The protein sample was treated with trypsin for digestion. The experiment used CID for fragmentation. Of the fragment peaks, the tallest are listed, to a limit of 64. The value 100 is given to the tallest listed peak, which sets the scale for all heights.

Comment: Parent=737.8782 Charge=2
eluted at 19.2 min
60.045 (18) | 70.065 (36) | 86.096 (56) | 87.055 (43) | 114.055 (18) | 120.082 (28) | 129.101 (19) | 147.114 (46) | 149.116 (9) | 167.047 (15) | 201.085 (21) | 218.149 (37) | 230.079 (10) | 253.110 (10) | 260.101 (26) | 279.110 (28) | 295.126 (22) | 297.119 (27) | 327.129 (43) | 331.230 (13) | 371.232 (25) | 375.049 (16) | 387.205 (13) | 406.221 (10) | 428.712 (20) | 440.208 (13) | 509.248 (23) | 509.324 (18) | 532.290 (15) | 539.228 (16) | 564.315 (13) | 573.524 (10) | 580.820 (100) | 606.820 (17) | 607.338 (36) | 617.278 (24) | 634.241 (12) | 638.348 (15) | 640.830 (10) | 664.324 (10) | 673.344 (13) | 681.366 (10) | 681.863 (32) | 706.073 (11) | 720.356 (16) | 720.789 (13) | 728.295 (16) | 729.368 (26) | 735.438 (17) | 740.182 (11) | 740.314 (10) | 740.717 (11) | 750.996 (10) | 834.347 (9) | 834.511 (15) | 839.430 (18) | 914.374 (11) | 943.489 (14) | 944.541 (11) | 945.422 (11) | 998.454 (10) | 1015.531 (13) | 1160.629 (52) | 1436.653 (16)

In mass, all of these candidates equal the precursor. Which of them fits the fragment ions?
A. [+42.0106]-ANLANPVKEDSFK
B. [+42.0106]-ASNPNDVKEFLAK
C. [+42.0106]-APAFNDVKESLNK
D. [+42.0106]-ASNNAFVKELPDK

Choice B ([+42.0106]-ASNPNDVKEFLAK).

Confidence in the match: 0.99
Matched peaks: y1 147.114 | y2 218.149 | y3 331.230 | y5 607.338 | y6 735.438 | y7 834.511 | y9²⁺ 532.290 | y10 1160.629 | y10²⁺ 580.820 | y12²⁺ 681.366 | b1 114.055 | b2 201.085 | b7 740.314 | y1-H2O 129.101 | b3-H2O 297.119 | parent-NH3²⁺ 729.368 | internal ND 230.079 | internal PND 327.129 | Imm-S 60.045 | Imm-P 70.065 | Imm-L/I 86.096 | Imm-N 87.055 | Imm-F 120.082